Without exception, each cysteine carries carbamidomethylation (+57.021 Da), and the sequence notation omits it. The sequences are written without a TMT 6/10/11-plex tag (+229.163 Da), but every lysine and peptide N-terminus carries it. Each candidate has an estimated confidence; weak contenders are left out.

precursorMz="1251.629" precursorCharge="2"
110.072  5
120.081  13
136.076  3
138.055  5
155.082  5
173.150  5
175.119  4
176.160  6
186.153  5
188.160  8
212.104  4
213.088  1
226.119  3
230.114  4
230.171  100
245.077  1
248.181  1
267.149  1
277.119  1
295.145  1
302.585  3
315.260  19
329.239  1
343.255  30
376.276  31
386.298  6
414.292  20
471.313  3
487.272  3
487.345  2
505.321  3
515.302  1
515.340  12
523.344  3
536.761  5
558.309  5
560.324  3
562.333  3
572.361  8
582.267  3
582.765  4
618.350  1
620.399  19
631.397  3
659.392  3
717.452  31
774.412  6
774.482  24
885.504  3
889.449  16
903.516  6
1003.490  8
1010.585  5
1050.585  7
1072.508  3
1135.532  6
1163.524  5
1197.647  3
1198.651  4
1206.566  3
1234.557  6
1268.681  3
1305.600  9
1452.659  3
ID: LATGSDDNCAAFFEGPPFK
Estimated confidence: 99%
Mods: only the fixed ones; Calculated monoisotopic mass: 2501.2303 Da; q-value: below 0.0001; Protein: WD repeat-containing protein 1 (Wdr1, O88342); Residues: 162-180; Residues the ladder does not order: E14-G15
Peak identities: 120.08 F immonium, 155.08 GP internal, 212.10 ATG-H2O internal, 230.11 ATG internal, 230.17 cleaved tag, 267.15 FF-CO internal, 277.12 FE internal, 295.15 FF internal, 315.26 a1, 343.26 b1, 376.28 y1, 386.30 a2, 414.29 b2, 487.35 a3, 515.34 b3, 523.34 y2, 572.36 b4, 620.40 y3, 631.40 a5, 659.39 b5, 717.45 y4, 885.50 y6-H2O, 889.45 b7, 903.52 y6, 1003.49 b8, 1050.59 y7, 1135.53 a9, 1163.52 b9, 1197.65 y8, 1198.65 y8 isotope, 1206.57 a10, 1234.56 b10, 1268.68 y9, 1305.60 b11, 1452.66 b12

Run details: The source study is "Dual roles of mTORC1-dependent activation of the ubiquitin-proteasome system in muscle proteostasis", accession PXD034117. Biological source: Mus musculus. Recorded for this sample: material: skeletal muscle. Peptides were produced with trypsin as the protease. MS/MS acquired on Q Exactive HF.